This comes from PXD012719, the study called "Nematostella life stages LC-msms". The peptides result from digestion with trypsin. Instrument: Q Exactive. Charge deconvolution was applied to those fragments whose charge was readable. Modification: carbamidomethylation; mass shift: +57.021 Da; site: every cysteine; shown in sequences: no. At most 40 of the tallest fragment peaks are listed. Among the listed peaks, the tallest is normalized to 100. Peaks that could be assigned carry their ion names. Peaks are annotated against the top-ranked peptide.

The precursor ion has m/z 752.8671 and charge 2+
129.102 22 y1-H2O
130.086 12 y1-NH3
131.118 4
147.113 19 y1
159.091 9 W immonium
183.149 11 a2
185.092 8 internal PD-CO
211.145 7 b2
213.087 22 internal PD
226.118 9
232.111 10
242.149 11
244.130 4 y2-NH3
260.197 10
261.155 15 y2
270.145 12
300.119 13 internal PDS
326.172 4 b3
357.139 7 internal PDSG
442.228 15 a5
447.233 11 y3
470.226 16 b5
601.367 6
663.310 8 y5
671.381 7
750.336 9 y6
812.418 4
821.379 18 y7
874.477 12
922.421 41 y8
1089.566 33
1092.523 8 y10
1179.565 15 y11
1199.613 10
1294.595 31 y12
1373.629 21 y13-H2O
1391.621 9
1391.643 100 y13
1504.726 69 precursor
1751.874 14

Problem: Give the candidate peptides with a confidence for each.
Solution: IPDSGLTASSEWNK 99%

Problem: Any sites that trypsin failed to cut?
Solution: There are none.

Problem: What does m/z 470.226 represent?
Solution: The peak at m/z 470.226 belongs to b5, i.e. the first 5 residues (IPDSG), charge 1+.